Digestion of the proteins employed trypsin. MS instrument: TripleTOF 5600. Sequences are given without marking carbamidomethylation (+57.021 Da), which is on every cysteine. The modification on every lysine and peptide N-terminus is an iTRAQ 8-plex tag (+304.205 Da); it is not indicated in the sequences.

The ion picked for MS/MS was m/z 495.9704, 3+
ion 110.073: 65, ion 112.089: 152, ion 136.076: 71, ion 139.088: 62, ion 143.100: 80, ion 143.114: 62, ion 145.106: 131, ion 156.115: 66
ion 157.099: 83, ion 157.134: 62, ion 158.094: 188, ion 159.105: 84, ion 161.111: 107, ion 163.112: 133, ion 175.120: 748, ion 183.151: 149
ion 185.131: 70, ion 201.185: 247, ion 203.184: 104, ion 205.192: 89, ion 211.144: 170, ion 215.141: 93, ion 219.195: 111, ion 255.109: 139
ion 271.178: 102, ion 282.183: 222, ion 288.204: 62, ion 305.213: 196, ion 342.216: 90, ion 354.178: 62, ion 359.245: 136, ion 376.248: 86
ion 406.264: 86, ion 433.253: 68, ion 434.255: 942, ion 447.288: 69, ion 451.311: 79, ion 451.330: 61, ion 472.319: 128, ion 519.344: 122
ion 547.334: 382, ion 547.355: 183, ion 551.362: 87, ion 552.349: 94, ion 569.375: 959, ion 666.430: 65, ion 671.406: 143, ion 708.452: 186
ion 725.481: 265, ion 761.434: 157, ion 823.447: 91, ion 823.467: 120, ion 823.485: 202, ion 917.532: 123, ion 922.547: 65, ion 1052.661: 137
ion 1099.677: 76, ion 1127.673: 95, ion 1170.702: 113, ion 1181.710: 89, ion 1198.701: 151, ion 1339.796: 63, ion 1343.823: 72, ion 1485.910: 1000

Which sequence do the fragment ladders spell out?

The precursor ion at m/z 495.9704 carries charge 3+, so its neutral mass is 1484.889 Da.

The y-ion series, read from the C-terminus, with a start of 19.018 (water plus a proton):
y1 175.120: +156.102 = R
y2 288.204: +113.084 = L/I
y3 359.245: +71.041 = A
y4 472.319: +113.074 = L/I
y5 569.375: +97.056 = P
y6 725.481: +156.106 = R
y(n) 1052.661: +327.180 = an unresolved gap
What remains between the final y ion and the whole peptide (MH+)? 433.24 = E with the terminal +304.21

From a start of one proton (1.007), the b ions read from the N-terminal end:
b1 434.255: +433.248 = E with the terminal +304.21
b2 547.334: +113.079 = L/I
b4 761.434: +214.100 = a gap that could be D + V
b5 917.532: +156.098 = R
b7 1127.673: +210.141 = a gap that could be L/I + P
b8 1198.701: +71.028 = A
MH+ less water exceeds the last b ion by 269.19, corresponding to a gap that could be L/I + R

These steps get as far as EL[gap 214.100]RPLALR, leaving the gaps open. I and L are not distinguished.

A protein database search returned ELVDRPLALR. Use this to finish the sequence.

- VD: calculated 214.095, observed 214.100
Whole peptide: calculated 1484.898 Da, measured 1484.889.

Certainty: 0.99
Fragment matches: y1 (175.12); y2 (288.20); y3 (359.25); y4 (472.32); y5 (569.38); y6 (725.48); y9 (1052.66); b1 (434.26); b2 (547.33); b4 (761.43); b5 (917.53); b7 (1127.67); b8 (1198.70); y1-NH3 (158.09); y2-NH3 (271.18); y3-NH3 (342.22); y5-NH3 (552.35); y6-NH3 (708.45); y7-NH3 (823.49); y8-NH3 (922.55); a1 (406.26); a2 (519.34); a7 (1099.68); parent (1485.91); int(PL-CO) (183.15); int(PL) (211.14); int(PLA) (282.18); cleaved tag (305.21)